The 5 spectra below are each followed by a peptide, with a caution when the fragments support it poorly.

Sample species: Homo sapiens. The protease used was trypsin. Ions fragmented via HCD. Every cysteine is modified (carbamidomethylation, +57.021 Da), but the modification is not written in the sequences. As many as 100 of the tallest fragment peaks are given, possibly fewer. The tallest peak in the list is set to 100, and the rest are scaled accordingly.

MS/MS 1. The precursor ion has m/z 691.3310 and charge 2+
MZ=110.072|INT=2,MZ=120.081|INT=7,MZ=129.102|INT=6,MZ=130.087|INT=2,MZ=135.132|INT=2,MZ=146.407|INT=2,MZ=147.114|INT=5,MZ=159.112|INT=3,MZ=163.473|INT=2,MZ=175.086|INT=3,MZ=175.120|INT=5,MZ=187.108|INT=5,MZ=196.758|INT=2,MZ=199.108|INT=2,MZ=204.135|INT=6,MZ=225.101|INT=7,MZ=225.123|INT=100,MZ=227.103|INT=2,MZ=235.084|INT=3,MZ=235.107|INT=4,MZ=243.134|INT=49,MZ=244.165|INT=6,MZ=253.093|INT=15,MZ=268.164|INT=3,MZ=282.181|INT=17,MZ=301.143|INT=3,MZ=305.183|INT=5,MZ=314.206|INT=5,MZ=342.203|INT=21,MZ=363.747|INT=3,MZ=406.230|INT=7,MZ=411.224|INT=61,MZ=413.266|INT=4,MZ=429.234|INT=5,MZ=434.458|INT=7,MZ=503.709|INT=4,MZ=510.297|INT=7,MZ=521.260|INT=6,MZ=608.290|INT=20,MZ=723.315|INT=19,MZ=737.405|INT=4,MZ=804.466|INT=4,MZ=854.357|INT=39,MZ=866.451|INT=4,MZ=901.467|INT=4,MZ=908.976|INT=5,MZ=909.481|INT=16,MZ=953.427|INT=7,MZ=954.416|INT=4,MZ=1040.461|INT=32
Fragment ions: [(147.11, "y1"), (204.14, "y2"), (305.18, "y3"), (406.23, "y4"), (521.26, "y5"), (608.29, "y6"), (723.32, "y7"), (854.36, "y8"), (953.43, "y9"), (1040.46, "y10"), (243.13, "b2"), (342.20, "b3"), (429.23, "b4"), (129.10, "y1-H2O"), (130.09, "y1-NH3"), (187.11, "y2-NH3"), (225.12, "b2-H2O"), (411.22, "b4-H2O"), (510.30, "b5-H2O"), (314.21, "a3")]
Assignment: (ac)-SIVSVMDSDTTGK, confident, 99%

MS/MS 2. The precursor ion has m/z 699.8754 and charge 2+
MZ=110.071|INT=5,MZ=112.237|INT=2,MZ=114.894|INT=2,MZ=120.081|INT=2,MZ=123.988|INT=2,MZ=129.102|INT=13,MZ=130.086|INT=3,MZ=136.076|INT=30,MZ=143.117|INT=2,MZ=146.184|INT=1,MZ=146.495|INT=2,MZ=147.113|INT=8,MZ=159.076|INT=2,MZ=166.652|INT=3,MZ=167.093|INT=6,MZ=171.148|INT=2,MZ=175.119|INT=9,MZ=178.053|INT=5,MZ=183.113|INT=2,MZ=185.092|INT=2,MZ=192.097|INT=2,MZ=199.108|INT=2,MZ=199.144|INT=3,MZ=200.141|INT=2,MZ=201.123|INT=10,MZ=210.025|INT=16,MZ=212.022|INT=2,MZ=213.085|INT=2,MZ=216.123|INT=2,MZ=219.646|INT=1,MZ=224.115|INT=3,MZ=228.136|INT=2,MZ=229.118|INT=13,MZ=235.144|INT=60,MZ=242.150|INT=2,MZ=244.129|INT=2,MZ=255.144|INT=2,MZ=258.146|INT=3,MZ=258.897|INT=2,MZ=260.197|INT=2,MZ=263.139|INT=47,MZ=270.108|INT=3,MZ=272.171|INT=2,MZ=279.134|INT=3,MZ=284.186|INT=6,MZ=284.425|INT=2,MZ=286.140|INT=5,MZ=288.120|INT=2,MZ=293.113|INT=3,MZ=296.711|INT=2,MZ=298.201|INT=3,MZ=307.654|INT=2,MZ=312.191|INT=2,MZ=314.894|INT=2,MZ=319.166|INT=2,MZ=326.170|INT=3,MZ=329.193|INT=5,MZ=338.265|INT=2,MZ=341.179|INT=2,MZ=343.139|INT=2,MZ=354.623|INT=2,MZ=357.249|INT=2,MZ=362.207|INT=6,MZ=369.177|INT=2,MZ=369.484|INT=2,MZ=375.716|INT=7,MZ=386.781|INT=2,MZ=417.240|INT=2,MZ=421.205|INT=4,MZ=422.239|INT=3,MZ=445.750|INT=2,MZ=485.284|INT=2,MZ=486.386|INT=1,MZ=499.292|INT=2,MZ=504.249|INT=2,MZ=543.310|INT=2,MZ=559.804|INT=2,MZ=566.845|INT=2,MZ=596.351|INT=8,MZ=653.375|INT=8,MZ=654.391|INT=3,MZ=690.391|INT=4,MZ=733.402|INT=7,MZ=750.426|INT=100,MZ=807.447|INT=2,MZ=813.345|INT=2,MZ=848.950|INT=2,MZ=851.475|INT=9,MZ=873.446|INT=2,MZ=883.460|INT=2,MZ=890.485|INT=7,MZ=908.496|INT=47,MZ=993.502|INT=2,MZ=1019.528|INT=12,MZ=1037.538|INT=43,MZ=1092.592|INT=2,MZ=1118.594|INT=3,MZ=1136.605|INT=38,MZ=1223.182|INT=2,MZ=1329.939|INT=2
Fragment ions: [(175.12, "y1"), (272.17, "y2"), (329.19, "y3"), (596.35, "y6"), (653.38, "y7"), (750.43, "y8"), (375.72, "y8(2+)"), (851.48, "y9"), (908.50, "y10"), (1037.54, "y11"), (1136.61, "y12"), (263.14, "b2"), (362.21, "b3"), (255.14, "y2-NH3"), (733.40, "y8-NH3"), (890.49, "y10-H2O"), (445.75, "y10-H2O(2+)"), (1019.53, "y11-H2O"), (1118.59, "y12-H2O"), (559.80, "y12-H2O(2+)"), (235.14, "a2"), (159.08, "internal GT"), (171.15, "internal VV-CO"), (199.11, "internal TP"), (199.14, "internal VV"), (201.12, "internal VE-CO"), (228.14, "internal GLG"), (229.12, "internal VE"), (270.11, "internal EGT-H2O"), (286.14, "internal VEG"), (288.12, "internal EGT"), (422.24, "internal PGPGL"), (136.08, "imm. Y")]
Assignment: YVVEGTPGPGLGPR, confident, 99%

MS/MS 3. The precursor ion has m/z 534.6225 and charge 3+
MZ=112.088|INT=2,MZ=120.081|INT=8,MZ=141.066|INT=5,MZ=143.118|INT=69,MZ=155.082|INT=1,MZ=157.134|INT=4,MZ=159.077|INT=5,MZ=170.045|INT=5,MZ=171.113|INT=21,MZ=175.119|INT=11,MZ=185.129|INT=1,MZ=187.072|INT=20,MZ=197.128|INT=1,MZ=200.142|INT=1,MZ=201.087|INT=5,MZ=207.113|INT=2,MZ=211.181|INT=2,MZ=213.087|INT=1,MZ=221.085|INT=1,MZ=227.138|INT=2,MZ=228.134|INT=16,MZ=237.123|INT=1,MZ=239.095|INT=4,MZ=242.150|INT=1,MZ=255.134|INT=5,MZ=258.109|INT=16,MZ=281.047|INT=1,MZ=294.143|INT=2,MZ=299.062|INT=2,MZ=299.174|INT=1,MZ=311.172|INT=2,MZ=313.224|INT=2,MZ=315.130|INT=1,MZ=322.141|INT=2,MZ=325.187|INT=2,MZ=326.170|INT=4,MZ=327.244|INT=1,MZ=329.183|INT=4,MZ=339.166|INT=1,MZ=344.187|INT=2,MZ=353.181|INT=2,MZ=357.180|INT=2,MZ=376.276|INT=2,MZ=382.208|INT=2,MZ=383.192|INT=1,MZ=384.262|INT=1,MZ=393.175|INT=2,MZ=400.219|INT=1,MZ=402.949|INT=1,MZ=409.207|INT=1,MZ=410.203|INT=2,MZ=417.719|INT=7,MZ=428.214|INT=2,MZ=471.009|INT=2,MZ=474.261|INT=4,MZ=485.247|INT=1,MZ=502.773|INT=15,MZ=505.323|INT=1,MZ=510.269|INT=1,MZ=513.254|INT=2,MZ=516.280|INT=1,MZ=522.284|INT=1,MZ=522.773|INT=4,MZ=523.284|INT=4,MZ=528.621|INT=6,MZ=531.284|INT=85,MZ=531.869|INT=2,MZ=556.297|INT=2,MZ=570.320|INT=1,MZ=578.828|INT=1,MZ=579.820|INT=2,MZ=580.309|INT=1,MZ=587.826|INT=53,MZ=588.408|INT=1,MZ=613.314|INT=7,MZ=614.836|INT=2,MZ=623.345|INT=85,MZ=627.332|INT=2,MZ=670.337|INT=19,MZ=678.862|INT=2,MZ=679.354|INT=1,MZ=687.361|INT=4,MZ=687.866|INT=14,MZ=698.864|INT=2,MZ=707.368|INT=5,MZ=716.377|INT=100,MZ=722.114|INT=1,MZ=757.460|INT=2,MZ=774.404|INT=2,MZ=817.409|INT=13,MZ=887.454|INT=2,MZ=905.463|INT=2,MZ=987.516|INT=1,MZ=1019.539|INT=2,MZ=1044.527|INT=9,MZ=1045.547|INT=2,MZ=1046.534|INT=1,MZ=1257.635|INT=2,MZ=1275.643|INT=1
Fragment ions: [(175.12, "y1"), (687.36, "y7"), (344.19, "y7(2+)"), (417.72, "y8(2+)"), (474.26, "y9(2+)"), (502.77, "y10(2+)"), (531.28, "y11(2+)"), (587.83, "y12(2+)"), (623.35, "y13(2+)"), (687.87, "y14(2+)"), (716.38, "y15(2+)"), (171.11, "b2"), (228.13, "b3"), (357.18, "b4"), (428.21, "b5"), (556.30, "y5-NH3"), (613.31, "y6-NH3"), (670.34, "y7-NH3"), (817.41, "y8-NH3"), (409.21, "y8-NH3(2+)"), (987.52, "y10-NH3"), (1044.53, "y11-NH3"), (522.77, "y11-NH3(2+)"), (614.84, "y13-NH3(2+)"), (678.86, "y14-H2O(2+)"), (679.35, "y14-NH3(2+)"), (707.37, "y15-H2O(2+)"), (339.17, "b4-H2O"), (410.20, "b5-H2O"), (523.28, "b6-H2O"), (580.31, "b7-H2O"), (143.12, "a2"), (200.14, "a3"), (329.18, "a4"), (400.22, "a5"), (528.62, "precursor-H2O(3+)"), (157.13, "internal AL-CO"), (159.08, "internal GE-CO"), (185.13, "internal AL"), (187.07, "internal GE"), (201.09, "internal EA"), (242.15, "internal ALG"), (258.11, "internal GEA"), (299.17, "internal ALGG"), (112.09, "imm. R-NH3"), (120.08, "imm. F")]
Assignment: GLGEALGGLFGGGGQRR, confident, 99%

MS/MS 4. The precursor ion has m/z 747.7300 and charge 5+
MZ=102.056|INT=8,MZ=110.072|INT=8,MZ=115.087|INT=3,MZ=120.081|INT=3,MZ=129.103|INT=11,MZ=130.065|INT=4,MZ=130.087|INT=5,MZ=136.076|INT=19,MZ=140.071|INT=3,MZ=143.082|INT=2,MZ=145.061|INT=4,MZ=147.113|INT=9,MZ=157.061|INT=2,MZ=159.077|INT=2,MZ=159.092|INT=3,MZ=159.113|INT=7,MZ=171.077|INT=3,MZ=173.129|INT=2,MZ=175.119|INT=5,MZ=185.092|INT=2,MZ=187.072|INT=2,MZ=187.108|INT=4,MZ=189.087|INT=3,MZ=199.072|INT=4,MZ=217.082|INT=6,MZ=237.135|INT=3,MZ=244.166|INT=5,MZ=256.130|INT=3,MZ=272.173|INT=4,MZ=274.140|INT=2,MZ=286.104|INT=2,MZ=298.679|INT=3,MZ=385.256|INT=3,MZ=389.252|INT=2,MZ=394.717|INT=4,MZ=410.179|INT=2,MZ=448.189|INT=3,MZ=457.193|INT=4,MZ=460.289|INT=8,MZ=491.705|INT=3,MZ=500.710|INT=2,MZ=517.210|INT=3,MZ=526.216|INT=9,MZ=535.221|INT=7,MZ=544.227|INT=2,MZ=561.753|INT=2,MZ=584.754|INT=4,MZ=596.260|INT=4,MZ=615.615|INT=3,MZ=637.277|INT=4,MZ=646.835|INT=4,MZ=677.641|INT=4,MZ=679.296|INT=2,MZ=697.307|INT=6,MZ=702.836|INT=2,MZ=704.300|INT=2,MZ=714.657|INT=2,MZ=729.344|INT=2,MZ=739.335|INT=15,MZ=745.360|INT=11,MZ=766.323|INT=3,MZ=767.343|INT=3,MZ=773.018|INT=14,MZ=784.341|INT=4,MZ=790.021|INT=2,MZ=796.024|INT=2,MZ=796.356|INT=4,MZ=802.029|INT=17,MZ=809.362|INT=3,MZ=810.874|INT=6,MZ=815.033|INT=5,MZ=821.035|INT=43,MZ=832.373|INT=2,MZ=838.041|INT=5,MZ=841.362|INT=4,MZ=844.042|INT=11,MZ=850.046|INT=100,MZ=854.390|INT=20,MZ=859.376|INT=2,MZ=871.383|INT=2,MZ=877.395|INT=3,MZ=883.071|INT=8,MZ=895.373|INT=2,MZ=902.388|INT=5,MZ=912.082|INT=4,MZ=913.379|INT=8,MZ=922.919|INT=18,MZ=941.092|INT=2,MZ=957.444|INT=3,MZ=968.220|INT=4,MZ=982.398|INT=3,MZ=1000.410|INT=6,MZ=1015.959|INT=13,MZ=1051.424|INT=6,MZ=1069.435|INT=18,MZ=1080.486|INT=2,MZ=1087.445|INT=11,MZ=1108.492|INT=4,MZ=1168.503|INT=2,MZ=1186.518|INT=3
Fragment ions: [(175.12, "y1"), (745.36, "y8"), (957.44, "y10"), (702.84, "y14(2+)"), (810.87, "y16(2+)"), (854.39, "y17(2+)"), (922.92, "y18(2+)"), (615.62, "y18(3+)"), (1015.96, "y19(2+)"), (677.64, "y19(3+)"), (1108.49, "y21(2+)"), (739.34, "y21(3+)"), (773.02, "y22(3+)"), (802.03, "y23(3+)"), (821.04, "y24(3+)"), (850.05, "y25(3+)"), (883.07, "y26(3+)"), (912.08, "y27(3+)"), (941.09, "y28(3+)"), (145.06, "b2"), (410.18, "b5"), (596.26, "b6"), (697.31, "b7"), (784.34, "b8"), (913.38, "b9"), (457.19, "b9(2+)"), (1000.41, "b10"), (500.71, "b10(2+)"), (1087.45, "b11"), (544.23, "b11(2+)"), (1186.52, "b12"), (637.28, "b13(2+)"), (679.30, "b7-H2O"), (766.32, "b8-H2O"), (895.37, "b9-H2O"), (448.19, "b9-H2O(2+)"), (982.40, "b10-H2O"), (491.71, "b10-H2O(2+)"), (1069.44, "b11-H2O"), (535.22, "b11-H2O(2+)"), (1168.50, "b12-H2O"), (584.75, "b12-H2O(2+)"), (159.08, "internal SA"), (159.11, "internal SV-CO"), (171.08, "internal TS-H2O"), (185.09, "internal SP"), (187.11, "internal SV"), (189.09, "internal TS"), (199.07, "internal SE-H2O"), (217.08, "internal SE"), (256.13, "internal SSV-H2O"), (274.14, "internal SSV"), (102.06, "imm. E"), (110.07, "imm. H"), (120.08, "imm. F"), (159.09, "imm. W")]
Assignment: GSAGHWTSESSVSGSTGQWHSESGSFRPDSPGSGNAR with an M+1 precursor, leaning, 75%; alternatively GSAGHWTSESSVSGSTGQ(deam)WHSESGSFRPDSPGSGNAR, doubtful, 15%
Either deamidation, or the instrument picked a heavier isotope.

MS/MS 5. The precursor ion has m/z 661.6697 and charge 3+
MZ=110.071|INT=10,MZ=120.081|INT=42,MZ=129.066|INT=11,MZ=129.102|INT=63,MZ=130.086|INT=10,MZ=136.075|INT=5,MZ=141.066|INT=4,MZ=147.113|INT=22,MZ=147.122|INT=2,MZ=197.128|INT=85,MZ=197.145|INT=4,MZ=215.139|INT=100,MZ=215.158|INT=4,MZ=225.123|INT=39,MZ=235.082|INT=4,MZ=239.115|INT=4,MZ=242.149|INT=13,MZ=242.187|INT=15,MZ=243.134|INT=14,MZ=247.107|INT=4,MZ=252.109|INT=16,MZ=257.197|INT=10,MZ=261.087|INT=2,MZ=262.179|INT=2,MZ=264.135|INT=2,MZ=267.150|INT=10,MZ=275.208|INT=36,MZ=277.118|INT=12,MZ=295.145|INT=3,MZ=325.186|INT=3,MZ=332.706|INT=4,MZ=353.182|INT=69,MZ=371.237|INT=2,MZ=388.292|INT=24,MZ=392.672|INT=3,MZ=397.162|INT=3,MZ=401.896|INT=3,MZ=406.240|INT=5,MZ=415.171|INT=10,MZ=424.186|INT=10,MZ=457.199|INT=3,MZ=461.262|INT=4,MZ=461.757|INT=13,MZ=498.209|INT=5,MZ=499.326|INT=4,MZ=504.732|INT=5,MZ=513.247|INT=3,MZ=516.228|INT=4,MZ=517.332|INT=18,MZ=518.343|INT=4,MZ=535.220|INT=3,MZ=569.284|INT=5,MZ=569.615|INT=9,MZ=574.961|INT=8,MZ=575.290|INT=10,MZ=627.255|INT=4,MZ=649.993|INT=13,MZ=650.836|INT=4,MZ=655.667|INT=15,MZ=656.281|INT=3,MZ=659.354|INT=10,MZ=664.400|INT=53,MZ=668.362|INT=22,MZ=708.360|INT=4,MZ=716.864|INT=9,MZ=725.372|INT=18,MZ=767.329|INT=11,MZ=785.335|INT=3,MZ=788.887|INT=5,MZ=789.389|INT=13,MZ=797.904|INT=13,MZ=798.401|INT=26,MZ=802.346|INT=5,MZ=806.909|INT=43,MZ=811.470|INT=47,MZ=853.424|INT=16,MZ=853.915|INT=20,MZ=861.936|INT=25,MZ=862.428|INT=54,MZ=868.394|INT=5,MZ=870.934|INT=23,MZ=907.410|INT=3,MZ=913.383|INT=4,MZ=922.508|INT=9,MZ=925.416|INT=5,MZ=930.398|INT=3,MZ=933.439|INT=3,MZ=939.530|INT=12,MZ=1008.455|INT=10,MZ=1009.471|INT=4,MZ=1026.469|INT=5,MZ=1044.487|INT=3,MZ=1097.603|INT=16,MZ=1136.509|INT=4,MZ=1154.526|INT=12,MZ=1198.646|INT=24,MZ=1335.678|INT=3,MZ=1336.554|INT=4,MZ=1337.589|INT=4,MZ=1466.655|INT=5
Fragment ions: [(147.11, "y1"), (275.21, "y2"), (388.29, "y3"), (517.33, "y4"), (664.40, "y5"), (332.71, "y5(2+)"), (811.47, "y6"), (406.24, "y6(2+)"), (939.53, "y7"), (1097.60, "y9"), (1198.65, "y10"), (668.36, "y11(2+)"), (725.37, "y12(2+)"), (806.91, "y13(2+)"), (870.93, "y14(2+)"), (243.13, "b2"), (1044.49, "b9"), (1466.66, "b12"), (129.10, "y1-H2O"), (130.09, "y1-NH3"), (257.20, "y2-H2O"), (499.33, "y4-H2O"), (922.51, "y7-NH3"), (461.26, "y7-H2O(2+)"), (461.76, "y7-NH3(2+)"), (659.35, "y11-H2O(2+)"), (716.86, "y12-NH3(2+)"), (797.90, "y13-H2O(2+)"), (798.40, "y13-NH3(2+)"), (861.94, "y14-H2O(2+)"), (862.43, "y14-NH3(2+)"), (225.12, "b2-H2O"), (353.18, "b3-H2O"), (868.39, "b7-H2O"), (925.42, "b8-H2O"), (1026.47, "b9-H2O"), (1154.53, "b10-H2O"), (215.14, "a2"), (655.67, "precursor-H2O(3+)"), (239.12, "internal HT"), (242.15, "internal LQ"), (242.19, "internal IK"), (252.11, "internal NH"), (267.15, "internal FF-CO"), (277.12, "internal FE"), (295.15, "internal FF"), (415.17, "internal YNH"), (424.19, "internal FFE"), (110.07, "imm. H"), (120.08, "imm. F"), (136.08, "imm. Y")]
Assignment: ELQYNHTGTQFFEIKK, confident, 99%